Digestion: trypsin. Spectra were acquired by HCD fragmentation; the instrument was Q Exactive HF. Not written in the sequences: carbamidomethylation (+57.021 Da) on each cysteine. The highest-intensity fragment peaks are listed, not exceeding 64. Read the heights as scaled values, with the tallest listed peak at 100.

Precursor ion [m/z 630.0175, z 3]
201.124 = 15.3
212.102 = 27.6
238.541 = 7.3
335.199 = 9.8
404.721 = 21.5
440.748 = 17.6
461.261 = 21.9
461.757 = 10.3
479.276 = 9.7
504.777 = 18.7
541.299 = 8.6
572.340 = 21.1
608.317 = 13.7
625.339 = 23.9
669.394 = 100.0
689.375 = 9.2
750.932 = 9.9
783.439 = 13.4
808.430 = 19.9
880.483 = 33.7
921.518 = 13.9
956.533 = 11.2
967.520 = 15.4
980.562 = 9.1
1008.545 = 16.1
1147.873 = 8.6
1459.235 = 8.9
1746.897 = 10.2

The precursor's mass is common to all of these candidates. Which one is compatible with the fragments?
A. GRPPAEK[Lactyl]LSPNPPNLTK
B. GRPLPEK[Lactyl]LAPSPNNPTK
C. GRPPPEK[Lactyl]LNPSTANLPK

Option A, GRPPAEK[Lactyl]LSPNPPNLTK. Matches among the b and y ions: 15 for A, 0 for B and 0 for C.

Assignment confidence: high, 90%
Labelled peaks: y5 at 572.340; y6 +P at 669.394; y6^2+ at 335.199; y7 +N at 783.439; y8 +P at 880.483; y8^2+ at 440.748; y9 +S at 967.520; b5 at 479.276; b6 +E at 608.317; b7 +K[Lactyl] at 808.430; b7^2+ at 404.721; b8 +L at 921.518; b8^2+ at 461.261; b9 +S at 1008.545; b9^2+ at 504.777; internal-LS at 201.124; internal-PN at 212.102